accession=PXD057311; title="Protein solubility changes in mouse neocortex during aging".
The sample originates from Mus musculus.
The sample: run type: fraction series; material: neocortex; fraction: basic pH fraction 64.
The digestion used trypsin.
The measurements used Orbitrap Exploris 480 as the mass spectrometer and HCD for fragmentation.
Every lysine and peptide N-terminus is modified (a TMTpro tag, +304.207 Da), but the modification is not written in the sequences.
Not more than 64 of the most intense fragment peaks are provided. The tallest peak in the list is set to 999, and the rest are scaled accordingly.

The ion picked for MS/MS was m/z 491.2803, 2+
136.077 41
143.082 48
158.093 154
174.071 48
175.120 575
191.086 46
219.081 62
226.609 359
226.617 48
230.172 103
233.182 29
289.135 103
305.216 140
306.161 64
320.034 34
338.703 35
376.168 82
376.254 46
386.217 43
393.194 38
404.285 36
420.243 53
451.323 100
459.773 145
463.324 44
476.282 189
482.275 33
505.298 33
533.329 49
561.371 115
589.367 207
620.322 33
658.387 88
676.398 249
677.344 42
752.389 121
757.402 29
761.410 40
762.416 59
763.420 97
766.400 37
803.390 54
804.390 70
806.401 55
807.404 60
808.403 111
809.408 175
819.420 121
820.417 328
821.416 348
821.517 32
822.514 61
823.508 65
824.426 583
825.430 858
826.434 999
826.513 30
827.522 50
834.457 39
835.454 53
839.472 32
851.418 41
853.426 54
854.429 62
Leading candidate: GGGISMR (prob. 0.95)
PTMs: only the fixed ones; Error: +6.4 ppm; Bonds covered: 5 of 6; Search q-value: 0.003; Protein match: Eukaryotic translation initiation factor 4 gamma, 3 (Eif4g3, A0AAA9WW03); Species: Mus musculus; Observed mass: 980.546 Da; Stretches of unproven order: none
Identified fragments: y1 at 175.120, y2 at 306.161, y3 at 393.194, y6 at 620.322, b3 at 476.282, b4 at 589.367, b5 at 676.398, y1-NH3 at 158.093, y2-NH3 at 289.135, y3-NH3 at 376.168, b5-H2O at 658.387, a4 at 561.371, precursor-H2O^2 at 482.275, cleaved tag at 305.216